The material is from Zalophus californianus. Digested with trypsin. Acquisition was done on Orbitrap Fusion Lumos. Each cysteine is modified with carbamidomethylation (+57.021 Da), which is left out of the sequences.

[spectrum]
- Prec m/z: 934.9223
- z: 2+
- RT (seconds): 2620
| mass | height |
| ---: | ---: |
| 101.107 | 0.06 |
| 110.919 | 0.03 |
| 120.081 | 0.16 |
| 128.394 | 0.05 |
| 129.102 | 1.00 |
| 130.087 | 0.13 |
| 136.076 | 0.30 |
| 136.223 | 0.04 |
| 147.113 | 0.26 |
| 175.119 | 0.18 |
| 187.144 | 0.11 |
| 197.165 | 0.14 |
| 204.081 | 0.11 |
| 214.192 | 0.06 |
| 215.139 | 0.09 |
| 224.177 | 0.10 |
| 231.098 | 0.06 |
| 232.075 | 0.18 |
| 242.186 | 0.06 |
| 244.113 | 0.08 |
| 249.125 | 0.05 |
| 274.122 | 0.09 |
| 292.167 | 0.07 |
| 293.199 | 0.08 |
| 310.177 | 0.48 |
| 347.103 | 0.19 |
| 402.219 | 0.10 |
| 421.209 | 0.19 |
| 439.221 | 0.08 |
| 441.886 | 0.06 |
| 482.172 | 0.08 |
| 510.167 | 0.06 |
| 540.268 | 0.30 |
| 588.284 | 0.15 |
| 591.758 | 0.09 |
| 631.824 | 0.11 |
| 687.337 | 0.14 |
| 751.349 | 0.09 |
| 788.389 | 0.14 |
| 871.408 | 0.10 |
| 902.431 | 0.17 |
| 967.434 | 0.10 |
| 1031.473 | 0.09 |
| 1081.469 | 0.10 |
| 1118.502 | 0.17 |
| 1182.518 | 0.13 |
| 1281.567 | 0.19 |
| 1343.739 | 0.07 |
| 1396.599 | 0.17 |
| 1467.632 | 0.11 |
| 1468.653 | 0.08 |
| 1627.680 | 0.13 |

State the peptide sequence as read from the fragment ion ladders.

Converting the precursor at m/z 934.9223 (2+) to neutral mass gives 1867.830 Da.

Series: y; read from: C-terminus; start: water plus a proton (19.018):
y1 147.113: +128.095 = K
y2 310.177: +163.064 = Y
y3 439.221: +129.044 = E
y4 540.268: +101.047 = T
y5 687.337: +147.069 = F
y6 788.389: +101.052 = T
y7 902.431: +114.042 = N
y8 1031.473: +129.042 = E
y9 1118.502: +87.029 = S
y10 1281.567: +163.065 = Y
y11 1396.599: +115.032 = D
y12 1467.632: +71.033 = A
y13 1627.680: +160.048 = C(+57.02)
From the last y ion up to MH+: 241.16 = perhaps L/I + Q (order unknown)

b fragments, read from the N-terminus, starting with one proton (1.007):
b2 242.186: +241.179 = perhaps K + L/I (order unknown)
b3 402.219: +160.033 = C(+57.02)
b? 588.284: +186.065 = perhaps W, or A + D, or E + G (order unknown)
b? 751.349: +163.065 = Y
b? 967.434: +216.085 = perhaps D + T, or E + S (order unknown)
b? 1081.469: +114.035 = N
b? 1182.518: +101.049 = T

The steps fix <241.179>CADYSENTFTEYK, where a mass stands for residues that they leave open.

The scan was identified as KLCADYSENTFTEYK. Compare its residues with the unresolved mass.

241.179 = KL (calculated 241.179)
Peptide mass: 1867.830 Da (calculated).

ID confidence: 99%
Assigned peaks: 101.107 a1; 120.081 imm(F); 129.102 y1-H2O; 130.087 y1-NH3; 136.076 imm(Y); 147.113 y1; 204.081 internal-CA-CO; 214.192 a2; 224.177 b2-H2O; 231.098 internal-TE; 232.075 internal-CA; 242.186 b2; 249.125 internal-TF; 274.122 internal-LC; 292.167 y2-H2O; 310.177 y2; 347.103 internal-CAD; 402.219 b3; 421.209 y3-H2O; 439.221 y3; 510.167 internal-CADY; 540.268 y4; 588.284 b5; 591.758 b10 2+; 687.337 y5; 751.349 b6; 788.389 y6; 902.431 y7; 967.434 b8; 1031.473 y8; 1081.469 b9; 1118.502 y9; 1182.518 b10; 1281.567 y10; 1396.599 y11; 1467.632 y12; 1627.680 y13